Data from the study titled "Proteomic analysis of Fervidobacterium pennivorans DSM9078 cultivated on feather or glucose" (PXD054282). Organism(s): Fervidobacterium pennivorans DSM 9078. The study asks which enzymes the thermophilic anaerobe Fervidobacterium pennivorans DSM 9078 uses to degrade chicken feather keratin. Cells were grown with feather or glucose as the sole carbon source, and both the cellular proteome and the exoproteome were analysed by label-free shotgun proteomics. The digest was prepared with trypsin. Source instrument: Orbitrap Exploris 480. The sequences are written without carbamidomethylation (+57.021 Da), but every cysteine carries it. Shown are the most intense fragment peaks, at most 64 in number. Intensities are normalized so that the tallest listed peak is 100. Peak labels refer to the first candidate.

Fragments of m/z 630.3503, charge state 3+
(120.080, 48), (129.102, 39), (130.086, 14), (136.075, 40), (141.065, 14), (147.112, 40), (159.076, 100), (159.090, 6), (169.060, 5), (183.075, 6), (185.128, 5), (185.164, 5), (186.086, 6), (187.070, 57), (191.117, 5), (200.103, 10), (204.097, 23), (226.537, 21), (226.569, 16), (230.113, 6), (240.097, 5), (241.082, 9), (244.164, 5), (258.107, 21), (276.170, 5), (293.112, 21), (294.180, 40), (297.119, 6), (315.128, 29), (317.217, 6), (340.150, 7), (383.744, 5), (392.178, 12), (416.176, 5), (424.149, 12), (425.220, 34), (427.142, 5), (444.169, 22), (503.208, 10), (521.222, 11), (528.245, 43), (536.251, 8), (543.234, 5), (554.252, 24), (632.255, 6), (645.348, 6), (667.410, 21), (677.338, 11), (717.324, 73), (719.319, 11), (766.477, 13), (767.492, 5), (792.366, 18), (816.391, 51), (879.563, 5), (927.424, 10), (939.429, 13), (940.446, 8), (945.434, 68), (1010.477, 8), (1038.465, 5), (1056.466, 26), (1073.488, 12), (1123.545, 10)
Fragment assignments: y1 +K at 147.11, y3 +GI at 317.22, y7 at 677.34, y8 +D at 792.37, y9 +F at 939.43, y10 +A at 1010.48, y11 +L at 1123.55, b6 at 667.41, b7 +V at 766.48, b7^2 at 383.74, b8 +L at 879.56, y1-18 at 129.10, y1-17 at 130.09, imm F at 120.08
Proposed peptide: KLTPNIVLAFDSDSAGIK
Confidence: very likely
PTMs: none | Calculated monoisotopic mass: 1888.0306 Da | Precursor mass error: -0.8 ppm | Intensity explained: 21% | Bonds covered: 8 of 17 | Source protein: DNA primase (dnaG, H9U9R6) | Order not shown by the fragments: K1-I6, S12-A15, G16-I17
Looks chimeric with: DAQEVYEMFK (2+), giving b2 at 187.07, y2 at 294.18, b3 at 315.13, y3 at 425.22, b4 at 444.17, y5 at 717.32, y6 at 816.39, y7 at 945.43, y8 at 1073.49